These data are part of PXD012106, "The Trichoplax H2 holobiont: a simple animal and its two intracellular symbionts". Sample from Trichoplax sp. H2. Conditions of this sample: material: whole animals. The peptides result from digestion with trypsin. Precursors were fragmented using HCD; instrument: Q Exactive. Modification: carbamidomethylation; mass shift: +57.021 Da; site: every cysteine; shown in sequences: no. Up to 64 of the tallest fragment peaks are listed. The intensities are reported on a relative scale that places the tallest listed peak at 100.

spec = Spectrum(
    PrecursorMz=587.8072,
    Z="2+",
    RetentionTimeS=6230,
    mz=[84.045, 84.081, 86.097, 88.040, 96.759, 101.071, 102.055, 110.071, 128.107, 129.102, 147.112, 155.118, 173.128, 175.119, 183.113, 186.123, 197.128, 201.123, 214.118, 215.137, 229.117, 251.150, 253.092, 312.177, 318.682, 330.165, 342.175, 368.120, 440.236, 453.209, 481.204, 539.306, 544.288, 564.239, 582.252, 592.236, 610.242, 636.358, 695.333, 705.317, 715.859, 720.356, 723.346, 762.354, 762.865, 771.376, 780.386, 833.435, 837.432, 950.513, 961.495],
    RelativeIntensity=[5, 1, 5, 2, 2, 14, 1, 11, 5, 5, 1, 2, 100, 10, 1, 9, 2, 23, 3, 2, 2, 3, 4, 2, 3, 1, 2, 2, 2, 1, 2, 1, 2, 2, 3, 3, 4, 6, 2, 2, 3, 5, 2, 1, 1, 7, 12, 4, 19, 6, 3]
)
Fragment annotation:
m/z 84.045: immonium E-H2O
m/z 86.097: immonium L/I
m/z 101.071: immonium Q
m/z 102.055: immonium E
m/z 175.119: y1
m/z 186.123: a2
m/z 214.118: b2
m/z 342.175: b3
m/z 720.356: y6
m/z 833.435: y7
m/z 961.495: y8
Suggested sequence: NVQLSESEIR (confidence 90%)
Modifications: none | Chemical formula: C48H83N15O19 | Theoretical neutral mass: 1173.5990 Da | Mass error: +0.7 ppm | Cleavages seen: 4 of 9 | Precursor neutral mass: 1173.600 Da
Likely interfering peptide: TVELDDHLGGSPVQHR/3 at m/z 587.30, with b2 201.123, y2 312.177, b3 330.165, y3 440.236, y4 539.306, y5 636.358, y8 837.432, y9 950.513